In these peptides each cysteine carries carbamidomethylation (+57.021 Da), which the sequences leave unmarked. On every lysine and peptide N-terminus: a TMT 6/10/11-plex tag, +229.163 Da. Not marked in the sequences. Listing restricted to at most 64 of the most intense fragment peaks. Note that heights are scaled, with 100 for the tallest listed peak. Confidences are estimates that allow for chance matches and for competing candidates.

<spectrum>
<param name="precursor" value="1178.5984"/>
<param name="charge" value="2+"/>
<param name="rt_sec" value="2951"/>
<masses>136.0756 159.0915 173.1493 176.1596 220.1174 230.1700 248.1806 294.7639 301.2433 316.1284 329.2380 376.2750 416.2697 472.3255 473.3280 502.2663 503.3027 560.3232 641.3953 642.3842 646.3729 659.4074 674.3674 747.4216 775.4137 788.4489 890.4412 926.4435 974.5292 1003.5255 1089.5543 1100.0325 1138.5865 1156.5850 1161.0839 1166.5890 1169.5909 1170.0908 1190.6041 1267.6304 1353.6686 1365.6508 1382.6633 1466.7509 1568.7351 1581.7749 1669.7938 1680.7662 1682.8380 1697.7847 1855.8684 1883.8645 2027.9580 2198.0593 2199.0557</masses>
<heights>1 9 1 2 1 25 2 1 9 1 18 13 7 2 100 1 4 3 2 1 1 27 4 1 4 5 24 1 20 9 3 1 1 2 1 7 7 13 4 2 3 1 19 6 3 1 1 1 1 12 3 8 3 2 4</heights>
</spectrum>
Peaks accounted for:
376.2750,y1
473.3280,y2
659.4074,y3
788.4489,y4
974.5292,y5
1089.5543,y6
1190.6041,y7
1353.6686,y8
1466.7509,y9
1581.7749,y10
1682.8380,y11
2027.9580,y15
329.2380,b1
416.2697,b2
503.3027,b3
560.3232,b4
674.3674,b5
775.4137,b6
890.4412,b7
1003.5255,b8
1166.5890,b9
1267.6304,b10
1382.6633,b11
1568.7351,b12
1697.7847,b13
1883.8645,b14
641.3953,y3-H2O
642.3842,y3-NH3
1680.7662,b13-NH3
301.2433,a1
646.3729,a5
747.4216,a6
1138.5865,a9
1669.7938,a13
1855.8684,a14
1169.5909,prec-H2O²⁺
1170.0908,prec-NH3²⁺
316.1284,WE internal
136.0756,Imm-Y
159.0915,Imm-W
230.1700,cleaved tag
Top hit: VSSGNTDLYTDWEWPK - very strong
Molecular formula: C102[13C]8H160N22[15N]2O33; Theoretical neutral mass: 2355.1789 Da; Precursor mass error: +1.4 ppm; Cleavages seen: 15 of 15; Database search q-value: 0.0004; Protein's organism: Oceanidesulfovibrio marinus; Precursor neutral mass: 2355.182 Da; Order taken from the database: none

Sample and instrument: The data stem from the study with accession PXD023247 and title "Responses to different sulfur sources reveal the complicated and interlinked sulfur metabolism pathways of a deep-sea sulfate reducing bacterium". Sample species: Oceanidesulfovibrio marinus. Experimental condition: run type: fraction series; strain: CS1; material: cells. The protease used was trypsin. Spectra were recorded on Q Exactive Plus using HCD fragmentation.